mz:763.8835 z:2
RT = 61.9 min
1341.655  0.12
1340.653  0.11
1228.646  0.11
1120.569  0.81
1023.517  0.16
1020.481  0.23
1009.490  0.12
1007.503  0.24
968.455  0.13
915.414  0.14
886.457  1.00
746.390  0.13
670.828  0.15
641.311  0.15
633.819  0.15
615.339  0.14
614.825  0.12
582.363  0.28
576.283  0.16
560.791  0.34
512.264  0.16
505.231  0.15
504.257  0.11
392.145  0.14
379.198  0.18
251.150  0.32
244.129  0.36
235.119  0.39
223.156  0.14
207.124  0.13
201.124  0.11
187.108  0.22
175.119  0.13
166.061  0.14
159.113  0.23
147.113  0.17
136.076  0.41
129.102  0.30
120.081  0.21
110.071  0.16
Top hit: SVGYPHPEWIWR
P(correct): 99%
Modifications: none
Calculated monoisotopic mass: 1525.7466 Da
Precursor error: +3.8 ppm
Bonds covered: 6 of 11
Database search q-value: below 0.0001
From protein: Neuroplastin (Nptn, P97300)
Residues: 260-271
Protein's organism: Mus musculus
Neutral mass: 1525.752 Da
Order taken from the database: S1-V2, P7-W11
Fragment assignments:
175.119 y1 +R
886.457 y6
1023.517 y7 +H
512.264 y7^2
1120.569 y8 +P
560.791 y8^2
1340.653 y10 +GY
670.828 y10^2
187.108 b2 +SV
244.129 b3 +G
159.113 a2
207.124 int PH-CO
235.119 int PH
110.071 imm(H)
136.076 imm(Y)
1341.655 y10 iso1

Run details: Origin (species): Mus musculus. Sample details: material: primary myoblasts; genotype: floxed control (Tnf flox); time: 2 days differentiation; extract: nuclear protein fraction. The sample was digested using trypsin. Fragmentation was carried out by HCD, with Orbitrap Exploris 480 as the instrument.